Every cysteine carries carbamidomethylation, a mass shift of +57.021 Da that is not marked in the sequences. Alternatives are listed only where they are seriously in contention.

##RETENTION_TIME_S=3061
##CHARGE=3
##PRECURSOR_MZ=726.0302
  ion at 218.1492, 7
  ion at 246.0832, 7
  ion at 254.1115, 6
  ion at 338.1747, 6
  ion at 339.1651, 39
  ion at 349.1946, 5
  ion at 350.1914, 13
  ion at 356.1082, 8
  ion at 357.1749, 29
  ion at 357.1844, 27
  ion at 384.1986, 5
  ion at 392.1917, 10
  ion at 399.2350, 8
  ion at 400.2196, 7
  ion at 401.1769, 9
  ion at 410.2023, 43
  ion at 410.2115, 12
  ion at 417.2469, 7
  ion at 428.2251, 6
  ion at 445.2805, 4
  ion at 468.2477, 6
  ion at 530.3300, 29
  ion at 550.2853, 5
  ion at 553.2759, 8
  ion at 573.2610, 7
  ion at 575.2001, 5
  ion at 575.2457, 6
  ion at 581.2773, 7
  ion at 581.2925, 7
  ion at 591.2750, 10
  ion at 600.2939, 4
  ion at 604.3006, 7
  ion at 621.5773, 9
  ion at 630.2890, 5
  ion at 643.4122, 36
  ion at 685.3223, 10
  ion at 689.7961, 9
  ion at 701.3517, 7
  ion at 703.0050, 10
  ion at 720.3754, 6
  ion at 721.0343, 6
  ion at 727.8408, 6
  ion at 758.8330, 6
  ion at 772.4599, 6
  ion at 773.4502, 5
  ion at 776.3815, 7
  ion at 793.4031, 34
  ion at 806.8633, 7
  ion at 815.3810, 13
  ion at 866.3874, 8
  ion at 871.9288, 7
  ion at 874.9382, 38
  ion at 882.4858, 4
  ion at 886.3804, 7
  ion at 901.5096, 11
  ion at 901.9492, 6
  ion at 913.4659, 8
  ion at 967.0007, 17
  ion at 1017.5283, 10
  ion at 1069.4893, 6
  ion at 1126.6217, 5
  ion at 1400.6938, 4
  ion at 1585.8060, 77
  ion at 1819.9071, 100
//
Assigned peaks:
y2	218.1492
b3-H2O	339.1651
b3	357.1749
y4-H2O	399.2350
y4-NH3	400.2196
b4-H2O	410.2023
y4	417.2469
b8-H2O++	428.2251
y5	530.3300
y10-H2O++	550.2853
b5-H2O	573.2610
b5	591.2750
b6-H2O	630.2890
y6	643.4122
b14-NH3++	758.8330
y7	772.4599
b7	776.3815
y15++	793.4031
b15-NH3++	815.3810
y16++	874.9382
y8	901.5096
y17-NH3++	901.9492
y18++	967.0007
y13	1400.6938
y15	1585.8060
y17	1819.9071
Best candidate: ENIAYGKPDATDEEIIQAAK (high)
Modified residues: none
Mass error: -0.4 ppm
Intensity explained: 66%
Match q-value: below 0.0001
Source protein: ABC transporter, permease/ATP-binding protein (SAMN05444388_11538, A0A1M6TKT4)
Protein positions: 446-465
Observed mass: 2175.069 Da

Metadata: Source organism: Flavobacterium johnsoniae. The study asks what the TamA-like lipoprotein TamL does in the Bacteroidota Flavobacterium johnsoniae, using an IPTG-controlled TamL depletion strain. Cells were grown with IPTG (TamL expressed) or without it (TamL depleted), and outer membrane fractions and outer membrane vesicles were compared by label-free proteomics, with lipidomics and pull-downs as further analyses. The sample: medium: CYE medium. Proteolysis: trypsin. Data acquired on timsTOF Pro.